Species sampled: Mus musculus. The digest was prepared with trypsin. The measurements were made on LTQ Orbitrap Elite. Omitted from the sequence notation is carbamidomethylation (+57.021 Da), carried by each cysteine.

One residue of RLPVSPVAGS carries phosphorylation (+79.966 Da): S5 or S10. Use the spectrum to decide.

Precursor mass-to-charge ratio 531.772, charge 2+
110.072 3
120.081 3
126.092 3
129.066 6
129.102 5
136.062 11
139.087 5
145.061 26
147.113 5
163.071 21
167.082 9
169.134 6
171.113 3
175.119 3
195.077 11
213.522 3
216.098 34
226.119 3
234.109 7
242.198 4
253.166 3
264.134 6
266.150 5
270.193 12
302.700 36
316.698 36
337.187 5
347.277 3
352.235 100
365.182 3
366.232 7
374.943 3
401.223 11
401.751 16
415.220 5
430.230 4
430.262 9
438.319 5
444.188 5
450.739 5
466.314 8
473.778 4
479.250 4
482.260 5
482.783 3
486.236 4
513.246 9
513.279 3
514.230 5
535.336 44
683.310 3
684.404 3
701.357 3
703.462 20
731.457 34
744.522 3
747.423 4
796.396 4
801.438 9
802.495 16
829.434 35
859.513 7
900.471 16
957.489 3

On the basis of y2 at 163.071, b7 at 829.434 and b8 at 900.471, the site that fits is S5, not S10. The site is S5, and the peptide is written RLPVS(ph)PVAGS.

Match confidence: 99%
Assigned peaks: 163.071: y2; 234.109: y3; 430.230: y5; 270.193: b2; 466.314: b4; 829.434: b7; 415.220: b7(2+); 900.471: b8; 450.739: b8(2+); 957.489: b9; 479.250: b9(2+); 145.061: y2-18; 216.098: y3-18; 253.166: b2-17; 535.336: b5-98; 316.698: b6-98(2+); 731.457: b7-98; 366.232: b7-98(2+); 802.495: b8-98; 401.751: b8-98(2+); 859.513: b9-98; 430.262: b9-98(2+); 242.198: a2; 438.319: a4; 801.438: a7; 482.783: precursor-98(2+); 129.066: int(AG); 171.113: int(VA)